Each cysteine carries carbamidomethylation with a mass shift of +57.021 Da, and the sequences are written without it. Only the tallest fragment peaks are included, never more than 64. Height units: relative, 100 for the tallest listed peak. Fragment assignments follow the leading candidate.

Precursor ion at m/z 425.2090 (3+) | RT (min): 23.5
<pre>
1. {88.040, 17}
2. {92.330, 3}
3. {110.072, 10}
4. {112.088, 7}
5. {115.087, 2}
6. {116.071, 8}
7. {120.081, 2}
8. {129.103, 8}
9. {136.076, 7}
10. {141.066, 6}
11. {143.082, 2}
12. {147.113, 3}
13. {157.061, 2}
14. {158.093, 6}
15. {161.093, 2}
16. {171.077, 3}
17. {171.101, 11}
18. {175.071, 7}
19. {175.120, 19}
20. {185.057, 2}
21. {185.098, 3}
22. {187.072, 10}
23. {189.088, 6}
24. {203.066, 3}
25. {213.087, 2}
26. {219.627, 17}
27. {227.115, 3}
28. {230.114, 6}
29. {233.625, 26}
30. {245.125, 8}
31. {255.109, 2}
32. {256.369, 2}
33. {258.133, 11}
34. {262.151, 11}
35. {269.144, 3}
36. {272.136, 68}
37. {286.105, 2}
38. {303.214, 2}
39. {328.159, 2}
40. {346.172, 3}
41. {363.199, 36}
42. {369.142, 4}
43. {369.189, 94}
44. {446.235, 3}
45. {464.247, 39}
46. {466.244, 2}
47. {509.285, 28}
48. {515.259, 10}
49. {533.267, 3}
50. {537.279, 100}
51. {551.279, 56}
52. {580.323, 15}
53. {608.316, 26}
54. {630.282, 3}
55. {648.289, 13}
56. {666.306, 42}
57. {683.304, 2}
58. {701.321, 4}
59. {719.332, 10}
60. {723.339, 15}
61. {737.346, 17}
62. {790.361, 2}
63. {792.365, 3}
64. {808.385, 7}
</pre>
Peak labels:
175.120 → y1 +R
262.151 → y2 +S
363.199 → y3 +T
464.247 → y4 +T
551.279 → y5 +S
666.306 → y6 +D
737.346 → y7 +A
808.385 → y8 +A
272.136 → b2 +RD
369.189 → b3 +P
185.098 → b3++
466.244 → b4 +P
233.625 → b4++
537.279 → b5 +A
269.144 → b5++
608.316 → b6 +A
723.339 → b7 +D
158.093 → y1-NH3
245.125 → y2-NH3
346.172 → y3-NH3
446.235 → y4-H2O
533.267 → y5-H2O
719.332 → y7-H2O
255.109 → b2-NH3
792.365 → b8-H2O
509.285 → a5
580.323 → a6
115.087 → AA-CO internal
143.082 → AA internal
161.093 → ST-CO internal
171.077 → ST-H2O internal
175.071 → DS-CO internal
185.057 → DS-H2O internal
187.072 → AD internal
189.088 → ST internal
203.066 → DS internal
213.087 → DP internal
88.040 → imm D
112.088 → imm R-NH3
Best match: RDPPAADSTTSR
Match confidence: fairly confident
Formula: C50H84N18O21
Theoretical neutral mass: 1272.6058 Da
Precursor mass error: -0.5 ppm
Bonds covered: 10 of 11
Measured neutral mass: 1272.605 Da
Residues the ladder does not order: R1-D2

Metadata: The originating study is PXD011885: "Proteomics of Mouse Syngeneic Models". The sample was prepared from Mus musculus. Lysis in 100 mM sodium carbonate; 20,000 g pellet as membrane fraction solubilised in RIPA; FASP digestion with trypsin/LysC; nano-LC C18 EASY-Spray column on Q Exactive, label-free (LFQ). The sample: strain: RENCA; tumor type: renal cancer; extract: membrane-enriched fraction. Proteins were cut into peptides with trypsin. The mass spectrometer used was Q Exactive, with HCD as the fragmentation method.